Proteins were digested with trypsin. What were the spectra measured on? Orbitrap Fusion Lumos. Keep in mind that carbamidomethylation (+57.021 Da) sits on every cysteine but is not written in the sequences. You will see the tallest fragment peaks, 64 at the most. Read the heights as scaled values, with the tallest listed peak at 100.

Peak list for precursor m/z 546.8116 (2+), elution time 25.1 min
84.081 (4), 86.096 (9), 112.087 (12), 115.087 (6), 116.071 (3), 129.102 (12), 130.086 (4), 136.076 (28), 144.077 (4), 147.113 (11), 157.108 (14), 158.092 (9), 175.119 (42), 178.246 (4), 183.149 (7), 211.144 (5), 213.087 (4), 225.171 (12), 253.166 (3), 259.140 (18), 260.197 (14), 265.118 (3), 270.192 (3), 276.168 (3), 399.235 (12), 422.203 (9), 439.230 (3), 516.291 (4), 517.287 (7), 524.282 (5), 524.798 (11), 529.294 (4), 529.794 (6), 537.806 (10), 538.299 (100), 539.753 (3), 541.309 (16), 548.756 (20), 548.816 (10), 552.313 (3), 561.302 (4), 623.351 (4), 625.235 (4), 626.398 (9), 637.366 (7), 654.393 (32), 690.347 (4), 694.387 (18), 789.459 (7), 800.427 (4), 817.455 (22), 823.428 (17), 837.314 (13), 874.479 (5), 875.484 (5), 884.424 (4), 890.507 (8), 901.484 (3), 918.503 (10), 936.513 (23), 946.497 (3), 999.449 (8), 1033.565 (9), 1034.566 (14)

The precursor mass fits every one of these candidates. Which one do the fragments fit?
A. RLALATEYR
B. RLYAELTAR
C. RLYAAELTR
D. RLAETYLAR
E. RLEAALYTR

Option: E; peptide: RLEAALYTR. In terms of matched b and y ions, the counts are 6 for A, 5 for B, 7 for C, 6 for D and 14 for E.

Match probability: 99%
Ion assignments:
m/z 538.30: precursor-NH3++
m/z 175.12: y1
m/z 654.39: b6
m/z 136.08: imm Y
m/z 936.51: y8
m/z 817.46: b7
m/z 694.39: y6
m/z 259.14: y2-NH3
m/z 823.43: y7
m/z 541.31: b5
m/z 157.11: y1-H2O
m/z 399.24: b3
m/z 112.09: imm R-NH3
m/z 537.81: precursor-H2O++
m/z 918.50: b8
m/z 158.09: y1-NH3
m/z 86.10: imm L/I
m/z 422.20: y3-NH3
m/z 626.40: a6
m/z 890.51: a8
m/z 637.37: b6-NH3
m/z 789.46: a7
m/z 524.28: b5-NH3
m/z 800.43: b7-NH3
m/z 623.35: y5
m/z 439.23: y3
m/z 901.48: b8-NH3
m/z 270.19: b2
m/z 552.31: y4
m/z 276.17: y2
m/z 265.12: YT internal
m/z 253.17: b2-NH3